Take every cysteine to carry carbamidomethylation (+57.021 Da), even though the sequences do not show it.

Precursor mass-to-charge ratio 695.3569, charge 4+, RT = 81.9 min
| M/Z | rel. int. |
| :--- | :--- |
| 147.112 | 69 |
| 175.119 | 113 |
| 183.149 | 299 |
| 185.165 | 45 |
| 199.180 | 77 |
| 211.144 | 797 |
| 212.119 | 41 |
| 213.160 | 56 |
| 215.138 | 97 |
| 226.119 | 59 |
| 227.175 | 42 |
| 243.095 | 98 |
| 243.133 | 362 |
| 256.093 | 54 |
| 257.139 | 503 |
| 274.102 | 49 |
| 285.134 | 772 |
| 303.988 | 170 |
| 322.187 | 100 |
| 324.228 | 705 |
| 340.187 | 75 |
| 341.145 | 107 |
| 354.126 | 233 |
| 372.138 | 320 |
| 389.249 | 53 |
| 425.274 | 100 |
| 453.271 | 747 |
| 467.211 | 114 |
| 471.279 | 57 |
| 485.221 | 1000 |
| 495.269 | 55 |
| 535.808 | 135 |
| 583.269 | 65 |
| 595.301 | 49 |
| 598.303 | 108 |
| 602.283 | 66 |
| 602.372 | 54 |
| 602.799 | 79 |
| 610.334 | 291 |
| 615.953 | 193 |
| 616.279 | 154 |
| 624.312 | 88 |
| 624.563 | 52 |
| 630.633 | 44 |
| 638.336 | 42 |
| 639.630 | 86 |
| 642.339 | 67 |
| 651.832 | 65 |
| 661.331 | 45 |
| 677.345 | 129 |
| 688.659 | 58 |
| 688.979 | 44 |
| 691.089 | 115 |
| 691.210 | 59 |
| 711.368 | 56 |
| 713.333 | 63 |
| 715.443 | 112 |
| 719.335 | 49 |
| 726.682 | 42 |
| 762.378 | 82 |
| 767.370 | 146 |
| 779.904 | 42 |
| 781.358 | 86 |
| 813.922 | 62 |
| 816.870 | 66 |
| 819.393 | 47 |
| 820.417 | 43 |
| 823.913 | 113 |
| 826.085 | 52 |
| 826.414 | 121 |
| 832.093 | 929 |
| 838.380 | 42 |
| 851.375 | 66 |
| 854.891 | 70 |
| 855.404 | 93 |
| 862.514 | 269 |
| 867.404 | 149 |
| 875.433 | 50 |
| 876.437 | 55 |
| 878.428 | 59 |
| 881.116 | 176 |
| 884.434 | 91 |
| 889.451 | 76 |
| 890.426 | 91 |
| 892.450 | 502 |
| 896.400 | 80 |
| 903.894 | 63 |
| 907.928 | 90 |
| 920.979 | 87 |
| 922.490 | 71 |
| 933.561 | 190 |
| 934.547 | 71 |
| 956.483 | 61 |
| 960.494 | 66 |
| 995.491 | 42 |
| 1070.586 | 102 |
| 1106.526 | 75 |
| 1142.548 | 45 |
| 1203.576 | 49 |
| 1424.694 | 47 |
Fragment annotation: 175.119 (y1), 257.139 (a2), 285.134 (b2), 340.187 (int. PLE), 389.249 (y3), 495.269 (b4), 535.808 (y9^2+), 583.269 (int. PLEQD), 595.301 (y15^3+), 602.283 (b10-18^2+), 615.953 (b15^3+), 624.312 (b5), 639.630 (b16^3+), 642.339 (y11-17^2+), 688.659 (b17^3+), 691.089 (precursor-17^4+), 711.368 (int. PLEQDK), 715.443 (y6), 781.358 (b13-18^2+), 832.093 (y21^3+), 854.891 (b14^2+), 862.514 (y7), 867.404 (b7), 881.116 (y22^3+), 892.450 (y15^2+), 933.561 (y8), 995.491 (b8), 1142.548 (y19^2+), 1203.576 (b10-18)
Best match: HFPLEQDKPEEQTEHAFINVLTR
P(correct): 90%
Other contenders: none close
Mods: none
Formula: C124H188N34O39
Monoisotopic mass: 2777.3773 Da
Bonds covered: 12 of 22
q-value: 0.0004
From protein: Fatty acid synthase (FASN, Q71SP7)
Residues: 1518-1540
Species: Bos taurus
Precursor neutral mass: 2777.398 Da
Residues the ladder does not order: P3-L4, Q6-D7, P9-E14, I18-V20, L21-T22

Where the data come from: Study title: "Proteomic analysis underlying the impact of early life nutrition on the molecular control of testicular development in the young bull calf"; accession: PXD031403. The sample is from Bos taurus. Sample conditions: material: testes parenchyma. enzyme=trypsin. MS/MS on Q Exactive, fragmentation by HCD.